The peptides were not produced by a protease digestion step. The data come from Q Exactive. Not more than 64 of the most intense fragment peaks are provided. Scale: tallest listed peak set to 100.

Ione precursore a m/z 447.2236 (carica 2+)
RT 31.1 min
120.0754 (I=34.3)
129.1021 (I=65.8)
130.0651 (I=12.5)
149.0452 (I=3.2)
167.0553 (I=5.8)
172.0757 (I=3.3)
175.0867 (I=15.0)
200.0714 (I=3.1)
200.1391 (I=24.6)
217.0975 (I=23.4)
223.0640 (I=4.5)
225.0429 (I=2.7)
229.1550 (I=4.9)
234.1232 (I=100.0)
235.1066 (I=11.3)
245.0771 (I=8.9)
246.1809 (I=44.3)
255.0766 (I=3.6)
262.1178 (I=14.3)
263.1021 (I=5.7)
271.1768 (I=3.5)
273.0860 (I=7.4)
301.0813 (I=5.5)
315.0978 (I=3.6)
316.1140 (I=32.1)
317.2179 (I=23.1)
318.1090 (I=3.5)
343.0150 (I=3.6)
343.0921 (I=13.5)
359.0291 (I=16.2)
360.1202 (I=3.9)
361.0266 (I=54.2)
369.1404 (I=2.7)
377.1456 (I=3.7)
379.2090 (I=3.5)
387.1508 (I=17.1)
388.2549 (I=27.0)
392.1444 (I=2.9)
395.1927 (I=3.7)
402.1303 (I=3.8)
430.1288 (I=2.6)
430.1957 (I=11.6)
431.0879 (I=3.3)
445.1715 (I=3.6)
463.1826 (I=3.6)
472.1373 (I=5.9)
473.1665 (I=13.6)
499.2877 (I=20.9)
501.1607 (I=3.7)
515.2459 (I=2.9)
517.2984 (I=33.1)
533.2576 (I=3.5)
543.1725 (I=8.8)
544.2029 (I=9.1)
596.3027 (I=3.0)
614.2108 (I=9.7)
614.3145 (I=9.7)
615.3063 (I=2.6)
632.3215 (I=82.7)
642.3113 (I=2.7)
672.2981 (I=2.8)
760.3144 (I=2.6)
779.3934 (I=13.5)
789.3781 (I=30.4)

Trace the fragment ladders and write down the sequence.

With a charge of 2+, the precursor at m/z 447.2236 amounts to 892.433 Da as a neutral molecule.

y series, read from the C-terminus, starting from water plus a proton (19.018):
y2 246.1809: +227.1631 = a gap, perhaps K + V
y3 317.2179: +71.0370 = A
y4 388.2549: +71.0370 = A
y5 517.2984: +129.0435 = E
y6 632.3215: +115.0231 = D
y7 779.3934: +147.0719 = F
The whole peptide (MH+) lies 114.05 above the last y ion, matching N

b ladder, read from the N-terminal end, beginning with a proton (1.007):
b2 262.1178: +261.1105 = a gap, perhaps F + N
b3 377.1456: +115.0278 = D

Partial sequence: NFDEAA[227.1631 Da].

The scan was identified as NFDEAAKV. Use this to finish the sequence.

227.1631 Da is KV, whose residues add up to 227.163.
The whole peptide comes to 892.429 Da, against 892.433 measured.

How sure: near certain, 99%
Interpreted peaks: y2 at 246.1809, y3 at 317.2179, y4 at 388.2549, y5 at 517.2984, y6 at 632.3215, y7 at 779.3934, b2 at 262.1178, b3 at 377.1456, y2-NH3 at 229.1550, y5-H2O at 499.2877, y6-H2O at 614.3145, b3-NH3 at 360.1202, a2 at 234.1232, internal AK at 200.1391, internal FD-CO at 235.1066, internal DE at 245.0771, internal FD at 263.1021, internal AAK at 271.1768, internal DEA at 316.1140, internal DEAA at 387.1508, internal FDE at 392.1444, internal FDEA at 463.1826